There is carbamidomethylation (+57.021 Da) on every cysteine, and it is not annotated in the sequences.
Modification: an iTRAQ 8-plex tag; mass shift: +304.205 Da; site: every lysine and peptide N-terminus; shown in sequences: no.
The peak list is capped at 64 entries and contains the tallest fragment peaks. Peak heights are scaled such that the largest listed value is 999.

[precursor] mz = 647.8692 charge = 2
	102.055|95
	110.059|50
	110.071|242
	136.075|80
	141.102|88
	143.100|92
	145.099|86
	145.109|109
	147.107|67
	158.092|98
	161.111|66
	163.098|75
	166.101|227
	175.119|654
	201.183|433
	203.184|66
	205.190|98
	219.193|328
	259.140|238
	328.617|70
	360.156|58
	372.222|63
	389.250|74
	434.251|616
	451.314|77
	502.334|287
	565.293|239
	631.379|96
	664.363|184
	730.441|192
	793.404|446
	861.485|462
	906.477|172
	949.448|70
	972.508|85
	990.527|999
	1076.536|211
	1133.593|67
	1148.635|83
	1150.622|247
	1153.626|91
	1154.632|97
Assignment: MEVELITR
Confidence: moderate
Could also be: EMVELITR (very weak)
The peaks leave doubt about the order of one residue pair.
Neutral mass: 1293.724 Da
What each peak is, assuming the first: 102.055 = E immonium; 158.092 = y_1-17; 175.119 = y_1; 259.140 = y_2-17; 372.222 = y_3-17; 389.250 = y_3; 502.334 = y_4; 565.293 = b_2; 631.379 = y_5; 664.363 = b_3; 730.441 = y_6; 793.404 = b_4; 906.477 = b_5

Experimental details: Protein digestion was performed with trypsin. The experiment used Q Exactive as its mass spectrometer.